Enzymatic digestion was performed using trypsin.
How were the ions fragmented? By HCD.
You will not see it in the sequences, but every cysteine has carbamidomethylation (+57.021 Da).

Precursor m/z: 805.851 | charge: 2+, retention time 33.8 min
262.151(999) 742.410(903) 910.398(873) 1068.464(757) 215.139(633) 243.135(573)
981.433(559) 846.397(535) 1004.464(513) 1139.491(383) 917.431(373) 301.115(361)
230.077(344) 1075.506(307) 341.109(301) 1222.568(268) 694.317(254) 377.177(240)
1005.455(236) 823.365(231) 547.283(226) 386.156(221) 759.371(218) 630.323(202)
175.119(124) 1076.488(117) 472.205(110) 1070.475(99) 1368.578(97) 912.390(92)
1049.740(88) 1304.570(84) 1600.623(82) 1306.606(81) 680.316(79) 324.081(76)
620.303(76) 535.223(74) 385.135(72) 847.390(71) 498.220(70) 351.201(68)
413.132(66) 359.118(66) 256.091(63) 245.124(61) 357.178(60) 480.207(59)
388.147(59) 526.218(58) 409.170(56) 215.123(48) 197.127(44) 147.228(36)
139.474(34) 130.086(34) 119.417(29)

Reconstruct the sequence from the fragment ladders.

Precursor record: m/z 805.851 | charge 2+ | neutral mass 1609.687 Da.

y series (read from the C-terminus; start 19.018, water plus a proton):
y1 175.119: +156.101 = R
y2 262.151: +87.032 = S
y3 377.177: +115.026 = D
y5 547.283: +170.106 = a gap (could be A + V, or G + L/I, in either order)
y6 694.317: +147.034 = M(+15.99)
y7 823.365: +129.048 = E
y8 910.398: +87.033 = S
y9 981.433: +71.035 = A
y10 1068.464: +87.031 = S
y11 1139.491: +71.027 = A
y13 1368.578: +229.087 = a gap (could be D + N, or Q + T, in either order)
From the last y ion up to MH+: 242.12 = a gap (could be E + L/I, or N + Q, in either order)

b ions: N-terminus first, starting mass one proton (1.007):
b2 243.135: +242.128 = a gap (could be E + L/I, or K + N, in either order)
b3 357.178: +114.043 = N
b4 472.205: +115.027 = D

So far the sequence reads <242.128>NDASASEM(ox)<170.106>DSR, with masses in place of the unread parts.

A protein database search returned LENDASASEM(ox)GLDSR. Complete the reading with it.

242.128 Da is LE, whose residues add up to 242.127.
170.106 Da is GL, whose residues add up to 170.106.
The peptide's calculated mass is 1609.689 Da.

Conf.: confident
Marked peaks: 175.119 (y1); 215.139 (a2); 230.077 (int ND); 243.135 (b2); 245.124 (y2-NH3); 262.151 (y2); 301.115 (int NDA); 341.109 (int END-H2O); 357.178 (b3); 359.118 (int END); 377.177 (y3); 388.147 (int NDAS); 472.205 (b4); 526.218 (b5-NH3); 547.283 (y5); 630.323 (y6-CH4SO); 694.317 (y6); 823.365 (y7); 846.397 (y8-CH4SO); 910.398 (y8); 917.431 (y9-CH4SO); 981.433 (y9); 1004.464 (y10-CH4SO); 1068.464 (y10); 1075.506 (y11-CH4SO); 1139.491 (y11); 1304.570 (y13-CH4SO); 1368.578 (y13)